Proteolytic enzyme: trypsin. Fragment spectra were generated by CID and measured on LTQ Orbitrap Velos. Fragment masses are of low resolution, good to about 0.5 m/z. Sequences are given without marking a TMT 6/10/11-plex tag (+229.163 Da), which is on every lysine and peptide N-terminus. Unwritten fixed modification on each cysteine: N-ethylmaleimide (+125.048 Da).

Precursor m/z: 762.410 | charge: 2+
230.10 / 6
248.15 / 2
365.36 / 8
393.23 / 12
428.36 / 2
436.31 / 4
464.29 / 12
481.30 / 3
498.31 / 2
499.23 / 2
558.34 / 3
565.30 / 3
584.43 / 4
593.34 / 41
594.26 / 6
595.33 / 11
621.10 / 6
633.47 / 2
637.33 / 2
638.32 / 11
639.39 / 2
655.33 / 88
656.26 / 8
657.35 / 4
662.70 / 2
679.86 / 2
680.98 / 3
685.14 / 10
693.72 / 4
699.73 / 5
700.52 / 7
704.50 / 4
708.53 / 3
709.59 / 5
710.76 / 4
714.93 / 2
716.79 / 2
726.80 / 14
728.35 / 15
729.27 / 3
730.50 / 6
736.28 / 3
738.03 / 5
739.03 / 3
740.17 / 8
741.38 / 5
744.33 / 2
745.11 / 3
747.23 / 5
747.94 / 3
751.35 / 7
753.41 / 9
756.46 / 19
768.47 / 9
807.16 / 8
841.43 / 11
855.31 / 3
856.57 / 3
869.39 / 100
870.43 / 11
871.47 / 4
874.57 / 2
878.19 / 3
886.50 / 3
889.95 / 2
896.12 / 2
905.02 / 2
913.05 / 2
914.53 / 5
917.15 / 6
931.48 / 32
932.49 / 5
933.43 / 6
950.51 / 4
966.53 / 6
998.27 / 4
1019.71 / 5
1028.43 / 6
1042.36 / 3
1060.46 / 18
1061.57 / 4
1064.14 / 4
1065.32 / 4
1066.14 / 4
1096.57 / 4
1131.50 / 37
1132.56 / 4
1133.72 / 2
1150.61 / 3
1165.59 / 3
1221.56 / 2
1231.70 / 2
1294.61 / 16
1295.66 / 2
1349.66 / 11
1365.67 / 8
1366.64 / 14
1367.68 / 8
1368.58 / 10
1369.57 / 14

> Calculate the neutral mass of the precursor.
Applying (m/z − 1.00728) × 2 yields 1522.805 Da.

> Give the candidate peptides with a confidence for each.
YAEYLPPSAQR
Certainty: 99%

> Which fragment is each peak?
b5+ = 869.39; y6+ = 655.33; b3+ = 593.34; y10+ = 1131.50; y8+ = 931.48; b4+ = 756.46; y9+ = 1060.46; a4+ = 728.35; b2+ = 464.29; b1+ = 393.23; a5+ = 841.43; b5+ isotope = 870.43; y6-NH3+ = 638.32; b10+ = 1349.66; parent-H2O++ = 753.41; y7+ = 768.47; y6+ isotope = 656.26; y7-NH3+ = 751.35; b6+ = 966.53; b3+ isotope = 594.26; y8-NH3+ = 914.53; y8+ isotope = 932.49; y9+ isotope = 1061.57; a2+ = 436.31; y5+ = 558.34; a3+ = 565.30; b8+ = 1150.61; y6-NH3+ isotope = 639.39; y6-H2O+ = 637.33; b9+ = 1221.56

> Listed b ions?
b1, b2, b3, b4, b5, b6, b8, b9 and b10.

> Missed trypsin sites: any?
No site was missed.

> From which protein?
DnaJ homolog subfamily C member 15 (Dnajc15, Q78YY6), residues 15 to 25.